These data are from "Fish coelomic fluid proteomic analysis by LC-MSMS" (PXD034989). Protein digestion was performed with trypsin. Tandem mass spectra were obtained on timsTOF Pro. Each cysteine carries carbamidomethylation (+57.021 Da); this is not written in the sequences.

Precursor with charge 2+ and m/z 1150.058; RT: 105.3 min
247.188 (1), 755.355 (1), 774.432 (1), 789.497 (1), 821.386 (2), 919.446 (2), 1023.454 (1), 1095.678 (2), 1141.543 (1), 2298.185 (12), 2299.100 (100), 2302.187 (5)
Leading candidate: VGSSENVFVEAQDYSGAAIEVK
Posterior probability: 60%
Observed mass: 2298.101 Da
Peaks accounted for: 774.432 -> y8, 919.446 -> b9, 1141.543 -> parent-17^2, 2299.100 -> parent